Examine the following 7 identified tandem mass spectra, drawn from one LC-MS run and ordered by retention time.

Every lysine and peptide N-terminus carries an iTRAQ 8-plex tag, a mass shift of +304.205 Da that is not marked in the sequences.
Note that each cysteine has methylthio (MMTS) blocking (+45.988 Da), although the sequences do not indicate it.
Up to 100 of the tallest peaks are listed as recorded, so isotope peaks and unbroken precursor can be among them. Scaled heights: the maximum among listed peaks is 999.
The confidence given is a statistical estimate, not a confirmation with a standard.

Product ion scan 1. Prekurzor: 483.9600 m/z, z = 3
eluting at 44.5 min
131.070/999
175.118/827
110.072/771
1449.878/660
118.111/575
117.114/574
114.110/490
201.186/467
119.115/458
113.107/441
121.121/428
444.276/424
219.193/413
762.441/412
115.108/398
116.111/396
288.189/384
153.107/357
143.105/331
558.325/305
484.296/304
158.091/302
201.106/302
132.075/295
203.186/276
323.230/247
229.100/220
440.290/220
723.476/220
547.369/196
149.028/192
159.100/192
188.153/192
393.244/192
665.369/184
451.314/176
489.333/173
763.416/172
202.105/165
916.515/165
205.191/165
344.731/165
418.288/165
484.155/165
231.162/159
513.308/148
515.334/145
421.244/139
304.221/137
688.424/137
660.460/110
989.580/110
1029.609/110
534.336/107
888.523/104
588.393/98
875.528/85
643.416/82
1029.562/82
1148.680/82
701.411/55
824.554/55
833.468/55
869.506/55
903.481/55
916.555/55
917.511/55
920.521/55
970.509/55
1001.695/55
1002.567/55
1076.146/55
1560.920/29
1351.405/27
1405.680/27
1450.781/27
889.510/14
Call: RNIPMLFVR (confident, 99%)
Calculated monoisotopic mass: 1448.8593 Da | Mass error: -0.8 ppm | Intensity explained: 39% | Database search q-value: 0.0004
What each peak is:
113.107,tag reporter
114.110,tag reporter
115.108,tag reporter
116.111,tag reporter
117.114,tag reporter
118.111,tag reporter
119.115,tag reporter
121.121,tag reporter
158.091,y1-NH3
175.118,y1
231.162,b1^2+
393.244,b4^2+
534.336,y4
547.369,a2
558.325,b2-NH3
665.369,y5
688.424,b3
762.441,y6
875.528,y7
916.515,b5
917.511,b5 iso1
1029.609,b6

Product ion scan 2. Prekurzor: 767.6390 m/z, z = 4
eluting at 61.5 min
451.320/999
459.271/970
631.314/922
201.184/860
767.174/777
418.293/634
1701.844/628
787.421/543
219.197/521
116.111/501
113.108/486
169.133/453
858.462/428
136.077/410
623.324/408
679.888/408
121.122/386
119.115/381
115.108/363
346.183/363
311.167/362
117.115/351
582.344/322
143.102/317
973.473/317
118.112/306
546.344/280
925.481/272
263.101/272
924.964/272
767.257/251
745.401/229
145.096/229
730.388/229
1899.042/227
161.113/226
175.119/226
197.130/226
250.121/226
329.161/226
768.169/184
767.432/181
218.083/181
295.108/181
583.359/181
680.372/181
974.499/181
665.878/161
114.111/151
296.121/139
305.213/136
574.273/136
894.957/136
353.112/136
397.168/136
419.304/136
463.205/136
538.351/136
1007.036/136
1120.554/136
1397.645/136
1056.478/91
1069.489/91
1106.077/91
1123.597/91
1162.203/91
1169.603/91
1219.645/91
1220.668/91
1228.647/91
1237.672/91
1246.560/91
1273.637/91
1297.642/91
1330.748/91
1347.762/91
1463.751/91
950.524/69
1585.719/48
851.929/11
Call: AQALDRDGNLVEDFVFDAGVGDIGNR (probable, 90%)
Calculated monoisotopic mass: 3066.5313 Da | Mass error: -1.4 ppm | Intensity explained: 41% | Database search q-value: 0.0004
What each peak is:
113.108,tag reporter
114.111,tag reporter
115.108,tag reporter
116.111,tag reporter
117.115,tag reporter
118.112,tag reporter
119.115,tag reporter
121.122,tag reporter
175.119,y1
305.213,cleaved tag
329.161,y3-NH3
346.183,y3
459.271,y4
623.324,b9^2+
631.314,y6
730.388,y7
787.421,y8
924.964,b14^2+
973.473,y10
974.499,b15^2+
1120.554,y11
1169.603,b19^2+
1228.647,b9-NH3
1273.637,y24-H2O^2+
1701.844,b13

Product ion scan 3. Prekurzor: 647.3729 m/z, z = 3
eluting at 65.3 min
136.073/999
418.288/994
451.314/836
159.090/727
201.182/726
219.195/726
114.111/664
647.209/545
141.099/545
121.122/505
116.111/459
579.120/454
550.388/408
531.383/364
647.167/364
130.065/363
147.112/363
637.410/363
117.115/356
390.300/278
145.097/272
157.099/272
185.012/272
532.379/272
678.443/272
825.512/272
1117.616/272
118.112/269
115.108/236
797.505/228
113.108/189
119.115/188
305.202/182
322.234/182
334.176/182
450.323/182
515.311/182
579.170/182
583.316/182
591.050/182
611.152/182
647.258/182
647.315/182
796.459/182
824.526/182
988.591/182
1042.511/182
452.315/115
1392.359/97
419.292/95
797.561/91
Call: LIFFYEWSVK (confident, 99%)
Calculated monoisotopic mass: 1939.1069 Da | Mass error: -5.2 ppm | Intensity explained: 53% | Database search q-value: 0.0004
What each peak is:
113.108,tag reporter
114.111,tag reporter
115.108,tag reporter
116.111,tag reporter
117.115,tag reporter
118.112,tag reporter
119.115,tag reporter
121.122,tag reporter
136.073,Y immonium
159.090,W immonium
390.300,a1
418.288,b1
419.292,b1 iso1
451.314,y1
452.315,y1 iso1
531.383,b2
550.388,y2
637.410,y3
678.443,b3
825.512,b4
988.591,b5
1117.616,b6

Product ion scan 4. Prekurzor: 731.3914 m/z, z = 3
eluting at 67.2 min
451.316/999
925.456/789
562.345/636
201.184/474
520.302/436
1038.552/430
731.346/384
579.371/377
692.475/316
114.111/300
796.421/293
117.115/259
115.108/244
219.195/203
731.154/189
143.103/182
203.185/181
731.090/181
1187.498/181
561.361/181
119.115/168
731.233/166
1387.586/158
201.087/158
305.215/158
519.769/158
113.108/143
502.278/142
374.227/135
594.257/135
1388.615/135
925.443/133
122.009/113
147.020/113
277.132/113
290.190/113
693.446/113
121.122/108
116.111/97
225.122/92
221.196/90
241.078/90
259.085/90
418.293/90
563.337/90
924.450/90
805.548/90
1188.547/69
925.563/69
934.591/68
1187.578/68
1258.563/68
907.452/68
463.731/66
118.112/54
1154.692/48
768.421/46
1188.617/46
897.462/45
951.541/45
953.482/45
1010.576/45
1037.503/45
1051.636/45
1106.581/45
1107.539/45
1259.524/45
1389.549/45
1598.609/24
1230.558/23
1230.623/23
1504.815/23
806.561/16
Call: SQFEELCAELLQK (confident, 99%)
Calculated monoisotopic mass: 2191.1478 Da | Mass error: +2.1 ppm | Intensity explained: 53% | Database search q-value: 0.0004
What each peak is:
113.108,tag reporter
114.111,tag reporter
115.108,tag reporter
116.111,tag reporter
117.115,tag reporter
118.112,tag reporter
119.115,tag reporter
121.122,tag reporter
201.087,internal-AE
290.190,y2^2+
451.316,y1
520.302,b2
561.361,y2-H2O
562.345,y2-NH3
579.371,y2
768.421,a4
796.421,b4
805.548,y4
897.462,a5
907.452,b5-H2O
925.456,b5
934.591,y5
1038.552,b6
1258.563,b8

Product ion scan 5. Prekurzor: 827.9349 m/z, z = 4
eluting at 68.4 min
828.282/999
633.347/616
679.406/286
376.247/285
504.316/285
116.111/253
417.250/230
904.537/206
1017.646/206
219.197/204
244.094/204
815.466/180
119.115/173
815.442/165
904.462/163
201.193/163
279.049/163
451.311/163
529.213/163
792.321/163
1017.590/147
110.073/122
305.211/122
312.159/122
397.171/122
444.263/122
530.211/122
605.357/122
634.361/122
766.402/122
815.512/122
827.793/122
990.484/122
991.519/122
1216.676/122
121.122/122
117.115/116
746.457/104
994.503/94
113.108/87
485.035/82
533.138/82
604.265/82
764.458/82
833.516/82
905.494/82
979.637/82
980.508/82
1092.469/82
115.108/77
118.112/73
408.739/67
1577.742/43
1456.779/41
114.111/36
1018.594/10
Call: AQELSALLGCEVDADQVILSHSPMK (probable, 90%)
Calculated monoisotopic mass: 3307.7076 Da | Mass error: +0.9 ppm | Intensity explained: 41% | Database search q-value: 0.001
What each peak is:
110.073,H immonium
113.108,tag reporter
114.111,tag reporter
115.108,tag reporter
116.111,tag reporter
117.115,tag reporter
118.112,tag reporter
119.115,tag reporter
121.122,tag reporter
305.211,cleaved tag
376.247,b1
451.311,y1
504.316,b2
605.357,a3
633.347,b3
679.406,y3
815.442,y12^2+
815.466,b5-H2O
1017.590,b7
1018.594,b7 iso1
1216.676,y8

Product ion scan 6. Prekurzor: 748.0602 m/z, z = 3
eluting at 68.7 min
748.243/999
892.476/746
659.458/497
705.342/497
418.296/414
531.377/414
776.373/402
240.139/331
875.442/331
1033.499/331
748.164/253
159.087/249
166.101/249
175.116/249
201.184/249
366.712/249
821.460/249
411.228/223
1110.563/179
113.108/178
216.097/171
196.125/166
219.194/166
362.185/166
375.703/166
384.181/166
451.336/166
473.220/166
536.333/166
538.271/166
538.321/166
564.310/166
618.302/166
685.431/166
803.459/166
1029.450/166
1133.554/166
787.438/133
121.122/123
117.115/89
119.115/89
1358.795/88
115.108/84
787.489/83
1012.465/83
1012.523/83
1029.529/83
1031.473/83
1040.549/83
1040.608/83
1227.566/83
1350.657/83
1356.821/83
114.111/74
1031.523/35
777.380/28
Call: MQSVAAFAVSAVASQWER (confident, 99%)
Calculated monoisotopic mass: 2241.1519 Da | Mass error: +3.1 ppm | Intensity explained: 35% | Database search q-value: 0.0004
What each peak is:
113.108,tag reporter
114.111,tag reporter
115.108,tag reporter
117.115,tag reporter
119.115,tag reporter
121.122,tag reporter
175.116,y1
473.220,y3-NH3
564.310,b2
618.302,y4
705.342,y5
776.373,y6
777.380,y6 iso1
821.460,b5
875.442,y7
892.476,b6
1033.499,y9
1350.657,y12

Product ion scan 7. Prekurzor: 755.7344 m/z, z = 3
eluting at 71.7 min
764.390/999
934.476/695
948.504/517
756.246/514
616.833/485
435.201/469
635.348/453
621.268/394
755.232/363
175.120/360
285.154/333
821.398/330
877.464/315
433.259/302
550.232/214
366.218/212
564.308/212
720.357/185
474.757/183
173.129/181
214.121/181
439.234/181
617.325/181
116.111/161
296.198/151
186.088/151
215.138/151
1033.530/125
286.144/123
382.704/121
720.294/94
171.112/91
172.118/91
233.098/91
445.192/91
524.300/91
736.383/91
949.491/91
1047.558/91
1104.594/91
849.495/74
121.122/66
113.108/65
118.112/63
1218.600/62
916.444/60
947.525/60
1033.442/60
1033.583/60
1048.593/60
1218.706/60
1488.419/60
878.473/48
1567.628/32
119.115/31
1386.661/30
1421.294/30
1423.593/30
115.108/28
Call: QMAEIAVNAVLTVADMER (confident, 99%)
Calculated monoisotopic mass: 2264.1811 Da | Mass error: +0.1 ppm | Intensity explained: 60% | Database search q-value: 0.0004
What each peak is:
113.108,tag reporter
115.108,tag reporter
116.111,tag reporter
118.112,tag reporter
119.115,tag reporter
121.122,tag reporter
171.112,internal-AV
175.120,y1
186.088,internal-NA
215.138,internal-LT
285.154,internal-AVN
435.201,y3
550.232,y4
564.308,b2
617.325,b3-H2O
621.268,y5
635.348,b3
764.390,b4
821.398,y7
877.464,b5
878.473,b5 iso1
916.444,y8-H2O
934.476,y8
948.504,b6
1033.530,y9
1047.558,b7
1218.600,y11

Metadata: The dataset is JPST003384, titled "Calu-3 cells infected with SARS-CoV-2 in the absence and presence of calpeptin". Sample species: Homo sapiens. Sample conditions: strain: Calu-3; material: cells. Protein digestion was performed with trypsin. Measurements were performed with TripleTOF 5600 as the instrument.